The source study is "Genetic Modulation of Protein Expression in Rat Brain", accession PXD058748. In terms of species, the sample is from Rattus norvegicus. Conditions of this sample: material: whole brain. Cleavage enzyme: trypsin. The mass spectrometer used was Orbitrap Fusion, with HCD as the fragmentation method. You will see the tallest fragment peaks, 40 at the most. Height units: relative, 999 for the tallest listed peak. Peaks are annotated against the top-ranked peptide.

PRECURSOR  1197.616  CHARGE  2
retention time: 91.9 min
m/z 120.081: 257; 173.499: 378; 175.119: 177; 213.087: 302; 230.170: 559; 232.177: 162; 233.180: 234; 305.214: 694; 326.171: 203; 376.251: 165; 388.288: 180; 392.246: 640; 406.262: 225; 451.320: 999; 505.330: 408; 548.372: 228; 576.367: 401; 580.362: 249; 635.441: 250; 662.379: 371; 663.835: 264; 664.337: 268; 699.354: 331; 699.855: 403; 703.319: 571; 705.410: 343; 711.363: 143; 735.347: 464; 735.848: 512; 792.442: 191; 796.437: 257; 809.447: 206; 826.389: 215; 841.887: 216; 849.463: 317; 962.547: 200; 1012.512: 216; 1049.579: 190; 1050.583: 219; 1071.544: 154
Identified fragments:
451.320 y1 +K[TMTpro]
580.362 y2 +E
796.437 y4 +SE
1012.512 y6 +SE
392.246 b1 +[TMTpro]-S
505.330 b2 +L
576.367 b3 +A
705.410 b4 +E
792.442 b5 +S
849.463 b6 +G
962.547 b7 +L
1049.579 b8 +S
548.372 a3
120.081 immonium F
305.214 intact tag
1050.583 b8 isotope
Call: [TMTpro]-SLAESGLSWFSESEEK[TMTpro] [very strong, 99%]
Formula: C94[13C]14H166N20[15N]4O36 | Monoisotopic mass: 2393.2248 Da | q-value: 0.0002 | Residues the ladder does not order: W9-F10, S11-E12, S13-E14